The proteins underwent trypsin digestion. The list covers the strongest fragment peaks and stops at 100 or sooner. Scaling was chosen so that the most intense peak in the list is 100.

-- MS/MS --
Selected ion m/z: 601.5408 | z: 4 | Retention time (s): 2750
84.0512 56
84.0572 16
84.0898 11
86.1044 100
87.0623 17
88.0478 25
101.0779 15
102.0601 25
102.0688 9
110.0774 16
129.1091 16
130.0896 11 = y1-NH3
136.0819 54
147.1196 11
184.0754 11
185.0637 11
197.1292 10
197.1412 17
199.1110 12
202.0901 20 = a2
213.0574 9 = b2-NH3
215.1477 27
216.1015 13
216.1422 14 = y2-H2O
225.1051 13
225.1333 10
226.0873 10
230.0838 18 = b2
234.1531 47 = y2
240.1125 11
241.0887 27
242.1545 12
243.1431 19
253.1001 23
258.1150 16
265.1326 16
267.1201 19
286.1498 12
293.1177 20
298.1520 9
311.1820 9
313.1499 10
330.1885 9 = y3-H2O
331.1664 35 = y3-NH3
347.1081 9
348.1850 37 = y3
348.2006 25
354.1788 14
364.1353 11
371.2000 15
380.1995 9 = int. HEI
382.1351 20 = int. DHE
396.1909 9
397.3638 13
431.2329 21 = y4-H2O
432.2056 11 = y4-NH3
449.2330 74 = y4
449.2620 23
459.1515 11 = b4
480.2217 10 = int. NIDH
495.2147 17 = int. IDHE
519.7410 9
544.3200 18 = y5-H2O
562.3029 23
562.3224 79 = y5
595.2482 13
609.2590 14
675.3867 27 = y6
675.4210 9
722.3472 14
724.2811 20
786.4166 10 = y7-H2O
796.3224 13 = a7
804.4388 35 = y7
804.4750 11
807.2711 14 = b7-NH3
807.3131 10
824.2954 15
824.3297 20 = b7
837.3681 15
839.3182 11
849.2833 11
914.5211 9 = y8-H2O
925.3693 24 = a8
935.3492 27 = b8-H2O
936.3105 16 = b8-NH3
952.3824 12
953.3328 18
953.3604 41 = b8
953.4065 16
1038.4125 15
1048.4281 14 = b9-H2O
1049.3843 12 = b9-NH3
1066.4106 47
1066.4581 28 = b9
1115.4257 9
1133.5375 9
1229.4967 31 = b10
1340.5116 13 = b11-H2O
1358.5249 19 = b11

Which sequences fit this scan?
#1 NDDNIDHEIYELQEILTNSK	99%